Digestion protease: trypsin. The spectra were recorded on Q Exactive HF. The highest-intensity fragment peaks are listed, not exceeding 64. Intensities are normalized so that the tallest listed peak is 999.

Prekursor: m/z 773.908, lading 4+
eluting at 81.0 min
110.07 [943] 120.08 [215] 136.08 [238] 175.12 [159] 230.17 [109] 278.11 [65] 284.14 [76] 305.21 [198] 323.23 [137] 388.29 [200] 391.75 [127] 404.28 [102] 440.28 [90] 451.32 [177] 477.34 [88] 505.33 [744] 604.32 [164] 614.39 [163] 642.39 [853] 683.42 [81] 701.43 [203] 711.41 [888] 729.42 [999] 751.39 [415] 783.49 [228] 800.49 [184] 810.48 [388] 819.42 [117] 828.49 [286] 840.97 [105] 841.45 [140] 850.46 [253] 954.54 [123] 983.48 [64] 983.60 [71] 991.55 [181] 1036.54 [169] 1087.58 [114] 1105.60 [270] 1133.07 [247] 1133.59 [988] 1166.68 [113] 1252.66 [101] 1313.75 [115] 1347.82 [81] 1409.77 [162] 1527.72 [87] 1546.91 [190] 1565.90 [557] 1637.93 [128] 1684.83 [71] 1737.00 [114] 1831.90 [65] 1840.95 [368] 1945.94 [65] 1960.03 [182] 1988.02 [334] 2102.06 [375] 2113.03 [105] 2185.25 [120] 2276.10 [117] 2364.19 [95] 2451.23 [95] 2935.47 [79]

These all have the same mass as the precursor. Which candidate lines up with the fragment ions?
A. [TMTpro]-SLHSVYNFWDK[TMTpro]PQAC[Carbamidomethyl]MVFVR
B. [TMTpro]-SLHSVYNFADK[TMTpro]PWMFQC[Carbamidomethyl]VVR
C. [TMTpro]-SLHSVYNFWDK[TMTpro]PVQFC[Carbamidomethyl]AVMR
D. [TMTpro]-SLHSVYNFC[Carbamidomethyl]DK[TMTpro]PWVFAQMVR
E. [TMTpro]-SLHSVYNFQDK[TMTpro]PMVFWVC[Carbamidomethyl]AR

Final answer: D, [TMTpro]-SLHSVYNFC[Carbamidomethyl]DK[TMTpro]PWVFAQMVR.

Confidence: 0.99
Peak labels: {"110.07": "immonium H", "120.08": "immonium F", "136.08": "immonium Y", "175.12": "y(1)", "278.11": "int YN", "284.14": "int PW", "305.21": "intact tag", "477.34": "a(2)", "505.33": "b(2)", "604.32": "y(5)", "614.39": "a(3)", "642.39": "b(3)", "701.43": "a(4)", "711.41": "b(4)-H2O", "729.42": "b(4)", "751.39": "y(6)", "800.49": "a(5)", "810.48": "b(5)-H2O", "828.49": "b(5)", "840.97": "y(11)^2", "850.46": "y(7)", "991.55": "b(6)", "1036.54": "y(8)", "1087.58": "b(7)-H2O", "1105.60": "b(7)", "1133.07": "y(15)^2", "1133.59": "y(9)", "1252.66": "b(8)", "1527.72": "b(10)", "1565.90": "y(10)", "1840.95": "y(12)", "1960.03": "b(11)", "1988.02": "y(13)", "2102.06": "y(14)", "2364.19": "y(16)", "2451.23": "y(17)"}